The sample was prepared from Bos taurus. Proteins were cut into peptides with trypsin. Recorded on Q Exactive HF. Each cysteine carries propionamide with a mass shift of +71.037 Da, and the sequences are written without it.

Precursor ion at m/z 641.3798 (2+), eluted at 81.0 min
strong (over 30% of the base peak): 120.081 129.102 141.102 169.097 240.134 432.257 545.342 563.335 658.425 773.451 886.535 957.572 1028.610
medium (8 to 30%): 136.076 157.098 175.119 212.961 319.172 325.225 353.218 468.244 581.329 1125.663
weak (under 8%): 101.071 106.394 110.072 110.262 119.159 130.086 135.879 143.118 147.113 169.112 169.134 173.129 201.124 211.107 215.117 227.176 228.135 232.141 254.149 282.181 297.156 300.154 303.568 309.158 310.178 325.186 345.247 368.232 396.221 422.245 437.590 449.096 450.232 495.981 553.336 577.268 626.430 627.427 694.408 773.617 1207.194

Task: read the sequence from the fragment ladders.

Converting the precursor at m/z 641.3798 (2+) to neutral mass gives 1280.745 Da.

Starting from water plus a proton (19.018), the y series reads from the C-terminus:
y1 175.119: +156.101 = R
y2 232.141: +57.022 = G
y3 319.172: +87.031 = S
y4 432.257: +113.085 = L/I
y5 545.342: +113.085 = L/I
y6 658.425: +113.083 = L/I
y7 773.451: +115.026 = D
y8 886.535: +113.084 = L/I
y9 957.572: +71.037 = A
y10 1028.610: +71.038 = A
y11 1125.663: +97.053 = P
Remainder from the last y ion to MH+: 156.09 = a mass that would fit R, or G + V

The b-ion series, read from the N-terminus, with a start of 1.007 (one proton):
b(n) 157.098: +156.091 = a mass that would fit R, or G + V
b(n) 254.149: +97.051 = P
b(n) 325.186: +71.037 = A
b(n) 396.221: +71.035 = A

So far the sequence reads [156.091]PAALDLLLSGR, with masses in place of the unread parts. I and L are not distinguished.

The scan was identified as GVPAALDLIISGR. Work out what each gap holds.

156.091 Da is GV, whose residues add up to 156.090.
Total: 1280.745 Da calculated, 1280.745 Da from the precursor.

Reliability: 0.99
Ions assigned:
* 129.102 = a2+
* 141.102 = int. PA-CO
* 157.098 = b2+
* 169.097 = int. PA
* 173.129 = int. IS-CO
* 175.119 = y1+
* 201.124 = int. IS
* 215.117 = y2-NH3+
* 227.176 = int. LI
* 232.141 = y2+
* 240.134 = int. PAA
* 254.149 = b3+
* 300.154 = int. ALD
* 319.172 = y3+
* 325.186 = b4+
* 353.218 = int. PAAL
* 368.232 = a5+
* 396.221 = b5+
* 432.257 = y4+
* 468.244 = int. PAALD
* 545.342 = y5+
* 563.335 = y11++
* 581.329 = int. PAALDL
* 658.425 = y6+
* 773.451 = y7+
* 886.535 = y8+
* 957.572 = y9+
* 1028.610 = y10+
* 1125.663 = y11+